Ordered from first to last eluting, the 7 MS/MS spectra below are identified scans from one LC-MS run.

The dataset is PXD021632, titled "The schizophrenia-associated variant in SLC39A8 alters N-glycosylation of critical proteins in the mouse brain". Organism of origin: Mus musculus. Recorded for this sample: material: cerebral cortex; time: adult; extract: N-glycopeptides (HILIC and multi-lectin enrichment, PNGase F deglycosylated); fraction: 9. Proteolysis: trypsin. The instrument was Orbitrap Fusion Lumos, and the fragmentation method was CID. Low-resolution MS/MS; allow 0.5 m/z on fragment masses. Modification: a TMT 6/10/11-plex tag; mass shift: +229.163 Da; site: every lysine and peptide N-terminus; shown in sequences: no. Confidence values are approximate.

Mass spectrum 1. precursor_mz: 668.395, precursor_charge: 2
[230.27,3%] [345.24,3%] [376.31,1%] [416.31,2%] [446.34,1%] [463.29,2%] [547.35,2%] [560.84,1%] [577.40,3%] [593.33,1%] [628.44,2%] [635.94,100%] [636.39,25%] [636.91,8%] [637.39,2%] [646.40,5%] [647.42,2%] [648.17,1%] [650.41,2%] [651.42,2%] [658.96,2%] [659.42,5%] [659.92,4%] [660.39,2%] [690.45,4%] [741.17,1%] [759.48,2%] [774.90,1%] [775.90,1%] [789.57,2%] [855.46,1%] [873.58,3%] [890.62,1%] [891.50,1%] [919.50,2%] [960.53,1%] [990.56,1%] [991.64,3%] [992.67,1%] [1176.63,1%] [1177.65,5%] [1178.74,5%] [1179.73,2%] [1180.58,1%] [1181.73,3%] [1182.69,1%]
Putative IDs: {"N[Deamidated]TTVLNSK": "99%"}
Matched intensity: 14%; Bond coverage: 5 of 7
Ion assignments:
| m/z | ion |
|---|---|
| 345.24 | b1+ |
| 376.31 | y1+ |
| 577.40 | y3+ |
| 646.40 | b4+ |
| 647.42 | b4+ isotope |
| 659.42 | p-H2O++ |
| 690.45 | y4+ |
| 759.48 | b5+ |
| 789.57 | y5+ |
| 960.53 | b7+ |
| 991.64 | y7+ |
| 992.67 | y7+ isotope |

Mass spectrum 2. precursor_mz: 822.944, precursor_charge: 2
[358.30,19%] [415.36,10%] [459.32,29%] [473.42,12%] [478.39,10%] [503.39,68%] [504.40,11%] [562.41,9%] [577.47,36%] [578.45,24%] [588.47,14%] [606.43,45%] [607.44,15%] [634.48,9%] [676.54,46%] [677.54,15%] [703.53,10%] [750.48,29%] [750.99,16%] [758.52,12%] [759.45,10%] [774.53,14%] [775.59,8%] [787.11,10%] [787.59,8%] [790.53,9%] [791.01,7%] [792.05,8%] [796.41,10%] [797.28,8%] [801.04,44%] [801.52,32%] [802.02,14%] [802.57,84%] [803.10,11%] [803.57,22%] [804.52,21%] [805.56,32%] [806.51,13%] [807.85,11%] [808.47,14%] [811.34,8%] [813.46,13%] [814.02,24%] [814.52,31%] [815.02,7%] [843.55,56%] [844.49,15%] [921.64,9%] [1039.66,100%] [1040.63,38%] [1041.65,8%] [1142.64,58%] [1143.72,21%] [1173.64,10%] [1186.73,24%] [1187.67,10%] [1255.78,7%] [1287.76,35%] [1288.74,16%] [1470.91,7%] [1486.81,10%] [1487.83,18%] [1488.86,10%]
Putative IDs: {"QTFPVPQN[Deamidated]ISQR": "95%"}
Matched intensity: 53%; Bond coverage: 8 of 11
Ion assignments:
| m/z | ion |
|---|---|
| 358.30 | b1+ |
| 459.32 | b2+ |
| 503.39 | y4+ |
| 504.40 | y4+ isotope |
| 588.47 | b3-H2O+ |
| 606.43 | b3+ |
| 607.44 | b3+ isotope |
| 703.53 | b4+ |
| 774.53 | a5+ |
| 802.57 | b5+ |
| 814.02 | p-H2O++ |
| 843.55 | y7+ |
| 844.49 | y7+ isotope |
| 1039.66 | y9+ |
| 1040.63 | y9+ isotope |
| 1142.64 | b8+ |
| 1143.72 | b8+ isotope |
| 1186.73 | y10+ |
| 1187.67 | y10+ isotope |
| 1255.78 | b9+ |
| 1287.76 | y11+ |
| 1288.74 | y11+ isotope |
| 1470.91 | b11+ |

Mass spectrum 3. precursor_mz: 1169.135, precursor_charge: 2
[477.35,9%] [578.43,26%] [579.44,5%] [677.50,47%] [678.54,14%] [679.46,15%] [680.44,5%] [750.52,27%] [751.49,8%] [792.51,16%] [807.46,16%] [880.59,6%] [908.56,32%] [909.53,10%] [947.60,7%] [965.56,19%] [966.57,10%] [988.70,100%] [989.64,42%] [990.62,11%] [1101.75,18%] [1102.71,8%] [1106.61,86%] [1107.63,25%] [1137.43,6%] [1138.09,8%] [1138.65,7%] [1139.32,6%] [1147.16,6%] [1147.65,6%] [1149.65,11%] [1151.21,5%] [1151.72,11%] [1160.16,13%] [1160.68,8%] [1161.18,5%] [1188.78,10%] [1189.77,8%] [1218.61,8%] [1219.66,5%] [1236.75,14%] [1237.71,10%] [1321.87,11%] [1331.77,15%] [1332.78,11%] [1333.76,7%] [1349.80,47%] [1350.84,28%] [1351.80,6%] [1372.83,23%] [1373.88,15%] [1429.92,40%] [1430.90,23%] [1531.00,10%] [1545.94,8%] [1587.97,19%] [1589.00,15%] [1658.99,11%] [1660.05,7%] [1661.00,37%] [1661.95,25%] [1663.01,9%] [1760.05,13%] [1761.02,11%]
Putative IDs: {"AYNTAGTGPSSLPVN[Deamidated]VTTK": "95%"}
Matched intensity: 77%; Bond coverage: 12 of 18
Ion assignments:
| m/z | ion |
|---|---|
| 477.35 | y2+ |
| 578.43 | b3+ or y3+ |
| 677.50 | y4+ |
| 678.54 | y4+ isotope |
| 679.46 | b4+ |
| 680.44 | b4+ isotope |
| 750.52 | b5+ |
| 751.49 | b5+ isotope |
| 792.51 | y5+ |
| 807.46 | b6+ |
| 908.56 | b7+ |
| 909.53 | b7+ isotope |
| 947.60 | b8-H2O+ |
| 965.56 | b8+ |
| 966.57 | b8+ isotope |
| 988.70 | y7+ |
| 989.64 | y7+ isotope |
| 1101.75 | y8+ |
| 1102.71 | y8+ isotope |
| 1149.65 | b10+ |
| 1160.16 | p-H2O++ |
| 1188.78 | y9+ |
| 1189.77 | y9+ isotope |
| 1218.61 | b11-H2O+ |
| 1236.75 | b11+ |
| 1237.71 | b11+ isotope |
| 1331.77 | b12-H2O+ |
| 1349.80 | b12+ |
| 1350.84 | b12+ isotope |
| 1372.83 | y11+ |
| 1373.88 | y11+ isotope |
| 1429.92 | y12+ |
| 1430.90 | y12+ isotope |
| 1531.00 | y13+ |
| 1545.94 | b14+ |
| 1587.97 | y14+ |
| 1589.00 | y14+ isotope |
| 1658.99 | y15+ |
| 1660.05 | y15+ isotope |
| 1661.00 | b15+ |
| 1661.95 | b15+ isotope |
| 1760.05 | y16+ |
| 1761.02 | y16+ isotope |

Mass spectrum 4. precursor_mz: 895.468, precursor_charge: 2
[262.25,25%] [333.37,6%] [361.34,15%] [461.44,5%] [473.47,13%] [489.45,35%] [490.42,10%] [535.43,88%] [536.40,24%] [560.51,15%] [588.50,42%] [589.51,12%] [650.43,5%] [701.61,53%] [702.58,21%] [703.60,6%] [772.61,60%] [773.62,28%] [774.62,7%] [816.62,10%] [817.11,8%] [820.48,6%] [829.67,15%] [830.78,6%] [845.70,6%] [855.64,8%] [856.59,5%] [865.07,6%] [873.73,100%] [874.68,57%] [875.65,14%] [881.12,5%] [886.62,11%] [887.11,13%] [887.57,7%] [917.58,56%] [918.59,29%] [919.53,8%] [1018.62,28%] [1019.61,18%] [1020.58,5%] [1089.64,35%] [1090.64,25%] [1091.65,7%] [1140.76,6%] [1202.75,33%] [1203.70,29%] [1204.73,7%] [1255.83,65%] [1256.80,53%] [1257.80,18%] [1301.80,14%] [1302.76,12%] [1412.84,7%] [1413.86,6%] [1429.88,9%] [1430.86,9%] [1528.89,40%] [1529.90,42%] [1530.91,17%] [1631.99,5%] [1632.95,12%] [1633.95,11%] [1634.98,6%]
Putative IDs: {"MQVLATPGLN[Deamidated]GTDSR": "99%"}
Matched intensity: 84%; Bond coverage: 11 of 14
Ion assignments:
| m/z | ion |
|---|---|
| 262.25 | y2+ |
| 333.37 | a1+ |
| 361.34 | b1+ |
| 461.44 | a2+ |
| 489.45 | b2+ |
| 490.42 | b2+ isotope |
| 535.43 | y5+ |
| 536.40 | y5+ isotope |
| 560.51 | a3+ |
| 588.50 | b3+ |
| 589.51 | b3+ isotope |
| 650.43 | y6+ |
| 701.61 | b4+ |
| 702.58 | b4+ isotope |
| 772.61 | b5+ |
| 773.62 | b5+ isotope |
| 820.48 | y8+ |
| 845.70 | a6+ |
| 855.64 | b6-H2O+ |
| 873.73 | b6+ |
| 874.68 | b6+ isotope |
| 886.62 | p-H2O++ |
| 917.58 | y9+ |
| 918.59 | y9+ isotope |
| 1018.62 | y10+ |
| 1019.61 | y10+ isotope |
| 1089.64 | y11+ |
| 1090.64 | y11+ isotope |
| 1140.76 | b9+ |
| 1202.75 | y12+ |
| 1203.70 | y12+ isotope |
| 1255.83 | b10+ |
| 1256.80 | b10+ isotope |
| 1301.80 | y13+ |
| 1302.76 | y13+ isotope |
| 1412.84 | y14-NH3+ |
| 1413.86 | b12+ |
| 1429.88 | y14+ |
| 1430.86 | y14+ isotope |
| 1528.89 | b13+ |
| 1529.90 | b13+ isotope |

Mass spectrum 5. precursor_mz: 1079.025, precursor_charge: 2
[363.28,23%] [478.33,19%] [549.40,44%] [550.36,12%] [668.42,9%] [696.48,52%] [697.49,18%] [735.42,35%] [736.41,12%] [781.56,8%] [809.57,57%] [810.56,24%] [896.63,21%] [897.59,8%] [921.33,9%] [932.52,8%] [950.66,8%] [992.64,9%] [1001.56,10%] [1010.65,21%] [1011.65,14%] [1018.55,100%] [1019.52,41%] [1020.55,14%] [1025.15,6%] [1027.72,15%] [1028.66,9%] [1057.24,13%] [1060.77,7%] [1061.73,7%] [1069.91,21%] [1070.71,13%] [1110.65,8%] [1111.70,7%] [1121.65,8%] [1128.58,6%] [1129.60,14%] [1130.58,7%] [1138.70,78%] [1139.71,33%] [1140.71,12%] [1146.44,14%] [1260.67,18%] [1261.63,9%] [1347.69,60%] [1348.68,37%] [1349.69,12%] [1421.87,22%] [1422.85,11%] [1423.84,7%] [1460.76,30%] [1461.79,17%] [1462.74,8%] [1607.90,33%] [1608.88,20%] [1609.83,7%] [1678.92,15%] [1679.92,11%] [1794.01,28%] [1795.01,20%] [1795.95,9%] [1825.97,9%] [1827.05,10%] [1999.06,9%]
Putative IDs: {"TFAFISNQPGEGEAN[Deamidated]STR picked at isotope +1": "90%"}
Matched intensity: 80%; Bond coverage: 8 of 17
Ion assignments:
| m/z | ion |
|---|---|
| 363.28 | y3+ |
| 478.33 | y4+ or b2+ |
| 549.40 | y5+ or b3+ |
| 668.42 | a4+ |
| 696.48 | b4+ |
| 697.49 | b4+ isotope |
| 735.42 | y7+ |
| 736.41 | y7+ isotope |
| 781.56 | a5+ |
| 809.57 | b5+ |
| 810.56 | b5+ isotope |
| 896.63 | b6+ |
| 897.59 | b6+ isotope |
| 992.64 | b7-H2O+ |
| 1001.56 | y10-NH3+ |
| 1010.65 | b7+ |
| 1011.65 | b7+ isotope |
| 1018.55 | y10+ |
| 1019.52 | y10+ isotope |
| 1069.91 | p-H2O++ |
| 1110.65 | a8+ |
| 1121.65 | b8-NH3+ |
| 1128.58 | y11-H2O+ |
| 1129.60 | y11-NH3+ |
| 1130.58 | y11-NH3+ isotope |
| 1138.70 | b8+ |
| 1139.71 | b8+ isotope |
| 1260.67 | y12+ |
| 1261.63 | y12+ isotope |
| 1347.69 | y13+ |
| 1348.68 | y13+ isotope |
| 1421.87 | b11+ |
| 1422.85 | b11+ isotope |
| 1460.76 | y14+ |
| 1607.90 | y15+ or b13+ |
| 1678.92 | b14+ or y16+ |
| 1794.01 | b15+ |
| 1795.01 | b15+ isotope |
| 1825.97 | y17+ |
| 1827.05 | y17+ isotope |

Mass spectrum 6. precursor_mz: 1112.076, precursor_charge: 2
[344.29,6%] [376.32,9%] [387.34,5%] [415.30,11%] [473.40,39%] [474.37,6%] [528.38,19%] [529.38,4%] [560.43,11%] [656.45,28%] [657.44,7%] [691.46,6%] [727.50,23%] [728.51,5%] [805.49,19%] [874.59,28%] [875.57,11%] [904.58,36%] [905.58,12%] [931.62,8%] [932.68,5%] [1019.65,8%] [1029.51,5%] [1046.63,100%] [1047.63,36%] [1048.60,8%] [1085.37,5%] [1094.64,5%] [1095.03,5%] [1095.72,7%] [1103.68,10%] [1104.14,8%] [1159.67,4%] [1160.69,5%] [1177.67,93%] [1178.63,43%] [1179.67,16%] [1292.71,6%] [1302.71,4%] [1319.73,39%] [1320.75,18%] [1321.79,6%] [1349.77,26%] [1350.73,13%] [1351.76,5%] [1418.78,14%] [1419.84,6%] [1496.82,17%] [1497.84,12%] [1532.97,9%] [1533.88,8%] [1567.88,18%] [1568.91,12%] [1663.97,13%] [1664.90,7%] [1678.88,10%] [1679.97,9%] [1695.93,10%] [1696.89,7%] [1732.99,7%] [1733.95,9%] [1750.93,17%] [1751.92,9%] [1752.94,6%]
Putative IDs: {"NAIQAFGN[Deamidated]GTDVNMSPK": "99%"}
Matched intensity: 92%; Bond coverage: 15 of 16
Ion assignments:
| m/z | ion |
|---|---|
| 344.29 | b1+ |
| 376.32 | y1+ |
| 387.34 | a2+ |
| 415.30 | b2+ |
| 473.40 | y2+ |
| 474.37 | y2+ isotope |
| 528.38 | b3+ |
| 529.38 | b3+ isotope |
| 560.43 | y3+ |
| 656.45 | b4+ |
| 657.44 | b4+ isotope |
| 691.46 | y4+ |
| 727.50 | b5+ |
| 728.51 | b5+ isotope |
| 805.49 | y5+ |
| 874.59 | b6+ |
| 875.57 | b6+ isotope |
| 904.58 | y6+ |
| 905.58 | y6+ isotope |
| 931.62 | b7+ |
| 932.68 | b7+ isotope |
| 1019.65 | y7+ |
| 1029.51 | b8-NH3+ |
| 1046.63 | b8+ |
| 1047.63 | b8+ isotope |
| 1159.67 | y9-H2O+ |
| 1160.69 | y9-NH3+ |
| 1177.67 | y9+ |
| 1178.63 | y9+ isotope |
| 1292.71 | y10+ |
| 1302.71 | b11-NH3+ |
| 1319.73 | b11+ |
| 1320.75 | b11+ isotope |
| 1349.77 | y11+ |
| 1350.73 | y11+ isotope |
| 1418.78 | b12+ |
| 1419.84 | b12+ isotope |
| 1496.82 | y12+ |
| 1497.84 | y12+ isotope |
| 1532.97 | b13+ |
| 1533.88 | b13+ isotope |
| 1567.88 | y13+ |
| 1568.91 | y13+ isotope |
| 1663.97 | b14+ |
| 1664.90 | b14+ isotope |
| 1678.88 | y14-NH3+ |
| 1679.97 | y14-NH3+ isotope |
| 1695.93 | y14+ |
| 1696.89 | y14+ isotope |
| 1732.99 | b15-H2O+ |
| 1733.95 | b15-NH3+ |
| 1750.93 | b15+ |
| 1751.92 | b15+ isotope |

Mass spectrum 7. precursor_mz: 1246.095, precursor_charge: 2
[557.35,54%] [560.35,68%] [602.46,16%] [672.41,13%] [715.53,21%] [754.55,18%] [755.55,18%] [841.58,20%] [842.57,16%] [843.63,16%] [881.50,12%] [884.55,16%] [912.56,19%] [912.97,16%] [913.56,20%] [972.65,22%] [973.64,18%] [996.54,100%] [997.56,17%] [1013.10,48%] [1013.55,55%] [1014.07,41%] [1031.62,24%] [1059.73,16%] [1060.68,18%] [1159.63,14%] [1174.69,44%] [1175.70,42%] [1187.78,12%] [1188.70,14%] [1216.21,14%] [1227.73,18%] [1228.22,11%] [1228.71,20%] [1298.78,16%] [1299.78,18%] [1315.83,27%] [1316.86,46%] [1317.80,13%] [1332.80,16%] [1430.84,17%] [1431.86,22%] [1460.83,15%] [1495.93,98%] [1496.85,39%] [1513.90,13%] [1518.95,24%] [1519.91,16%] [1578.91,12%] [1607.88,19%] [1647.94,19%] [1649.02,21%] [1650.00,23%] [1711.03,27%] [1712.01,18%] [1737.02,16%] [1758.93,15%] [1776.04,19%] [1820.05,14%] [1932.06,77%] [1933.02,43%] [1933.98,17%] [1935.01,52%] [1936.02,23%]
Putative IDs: {"NTDGTYN[Deamidated]YTSLFLVN[Deamidated]SSAHR": "90%"}
Matched intensity: 46%; Bond coverage: 8 of 19
Ion assignments:
| m/z | ion |
|---|---|
| 557.35 | y5+ |
| 560.35 | b3+ |
| 672.41 | y6+ |
| 881.50 | b6+ |
| 884.55 | y8+ |
| 996.54 | b7+ |
| 997.56 | b7+ isotope |
| 1013.55 | y9-H2O+ |
| 1031.62 | y9+ |
| 1159.63 | b8+ |
| 1332.80 | y12+ |
| 1460.83 | b11+ |
| 1495.93 | y13+ |
| 1496.85 | y13+ isotope |
| 1607.88 | b12+ |
| 1820.05 | b14+ |
| 1932.06 | y17+ |
| 1933.02 | y17+ isotope |
| 1935.01 | b15+ |
| 1936.02 | b15+ isotope |